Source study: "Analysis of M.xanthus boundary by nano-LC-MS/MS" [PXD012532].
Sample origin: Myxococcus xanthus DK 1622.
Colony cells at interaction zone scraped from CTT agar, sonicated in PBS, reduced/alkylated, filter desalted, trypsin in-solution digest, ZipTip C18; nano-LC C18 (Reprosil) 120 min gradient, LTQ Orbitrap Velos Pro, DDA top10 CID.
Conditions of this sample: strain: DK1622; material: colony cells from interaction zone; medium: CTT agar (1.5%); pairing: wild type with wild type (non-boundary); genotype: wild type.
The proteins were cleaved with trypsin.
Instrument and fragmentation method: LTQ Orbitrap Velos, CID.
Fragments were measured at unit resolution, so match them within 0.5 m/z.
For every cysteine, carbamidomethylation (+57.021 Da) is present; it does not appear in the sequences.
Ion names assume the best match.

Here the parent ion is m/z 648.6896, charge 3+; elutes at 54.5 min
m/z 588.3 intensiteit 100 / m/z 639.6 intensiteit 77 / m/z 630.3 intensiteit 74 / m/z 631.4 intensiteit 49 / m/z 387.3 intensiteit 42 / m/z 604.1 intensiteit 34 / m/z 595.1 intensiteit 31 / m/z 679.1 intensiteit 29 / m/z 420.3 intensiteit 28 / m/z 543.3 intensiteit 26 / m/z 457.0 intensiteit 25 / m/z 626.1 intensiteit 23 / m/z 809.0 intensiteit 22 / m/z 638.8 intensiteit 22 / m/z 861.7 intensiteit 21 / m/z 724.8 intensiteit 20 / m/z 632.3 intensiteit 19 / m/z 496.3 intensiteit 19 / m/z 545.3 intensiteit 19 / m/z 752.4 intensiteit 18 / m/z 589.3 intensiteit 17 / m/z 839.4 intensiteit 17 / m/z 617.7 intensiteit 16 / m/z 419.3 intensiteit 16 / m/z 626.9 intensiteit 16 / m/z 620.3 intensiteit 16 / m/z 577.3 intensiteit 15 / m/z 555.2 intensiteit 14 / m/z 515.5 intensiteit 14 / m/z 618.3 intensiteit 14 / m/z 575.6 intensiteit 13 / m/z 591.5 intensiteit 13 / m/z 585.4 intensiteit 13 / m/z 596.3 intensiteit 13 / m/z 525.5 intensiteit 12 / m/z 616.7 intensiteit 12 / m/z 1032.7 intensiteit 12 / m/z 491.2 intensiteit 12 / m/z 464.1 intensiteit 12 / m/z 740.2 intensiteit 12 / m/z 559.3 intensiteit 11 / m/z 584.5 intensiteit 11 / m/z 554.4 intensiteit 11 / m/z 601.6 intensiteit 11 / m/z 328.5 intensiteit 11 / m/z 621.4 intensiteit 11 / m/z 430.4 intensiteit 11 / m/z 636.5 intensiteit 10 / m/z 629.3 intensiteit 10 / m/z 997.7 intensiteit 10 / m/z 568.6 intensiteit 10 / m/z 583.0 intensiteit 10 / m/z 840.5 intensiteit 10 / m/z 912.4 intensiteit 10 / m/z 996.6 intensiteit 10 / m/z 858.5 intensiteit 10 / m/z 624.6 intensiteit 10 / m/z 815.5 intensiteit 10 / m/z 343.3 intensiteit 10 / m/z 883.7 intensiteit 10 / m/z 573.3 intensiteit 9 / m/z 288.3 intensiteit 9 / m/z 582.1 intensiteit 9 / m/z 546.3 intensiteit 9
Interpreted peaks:
491.2,y4
588.3,y5
815.5,y8
912.4,y9
724.8,y15++
809.0,y17++
496.3,b5
858.5,b9
1032.7,b11
629.3,b14++
679.1,b15++
387.3,y3-NH3
589.3,y5 13C
Best hit: IITPAPPPASSPGAVPSTQR
P(correct): 0.90
Lower-ranked matches: none
Modifications: none
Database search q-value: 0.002
Source protein: General secretion pathway protein D (gspD, Q1D9E0)
Residues: 778-797
Precursor neutral mass: 1943.047 Da
Residues the ladder does not order: I1-T3, P4-A5, P6-A9, G13-A14, S17-R20